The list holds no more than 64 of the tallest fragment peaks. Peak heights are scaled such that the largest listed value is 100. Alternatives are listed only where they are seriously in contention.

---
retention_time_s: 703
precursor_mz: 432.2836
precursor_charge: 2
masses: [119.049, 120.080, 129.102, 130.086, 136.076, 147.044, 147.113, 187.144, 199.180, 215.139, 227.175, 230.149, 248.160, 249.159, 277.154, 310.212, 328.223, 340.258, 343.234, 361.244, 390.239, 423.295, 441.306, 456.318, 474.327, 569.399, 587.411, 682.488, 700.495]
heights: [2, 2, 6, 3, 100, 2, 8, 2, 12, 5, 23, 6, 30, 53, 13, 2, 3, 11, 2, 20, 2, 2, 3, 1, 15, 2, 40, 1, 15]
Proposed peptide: IYLLLTK
Match confidence: uncertain
Competing matches: IYILLTK [uncertain]; YILLLTK [outside chance]
Precursor neutral mass: 862.553 Da
Fragment ions (first sequence): y1-H2O+ = 129.102, y1-NH3+ = 130.086, Imm-Y = 136.076, y1+ = 147.113, internal LT-CO = 187.144, internal LL-CO = 199.180, internal LT = 215.139, internal LL = 227.175, y2-H2O+ = 230.149, y2+ = 248.160, a2+ = 249.159, b2+ = 277.154, internal LLT-H2O = 310.212, internal LLT = 328.223, internal LLL = 340.258, y3-H2O+ = 343.234, y3+ = 361.244, b3+ = 390.239, internal LLLT = 441.306, y4-H2O+ = 456.318, y4+ = 474.327, y5-H2O+ = 569.399, y5+ = 587.411

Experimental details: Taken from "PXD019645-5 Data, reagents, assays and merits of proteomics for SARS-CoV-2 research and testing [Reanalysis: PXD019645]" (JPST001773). The peptides result from digestion with trypsin. The data come from Orbitrap Fusion Lumos.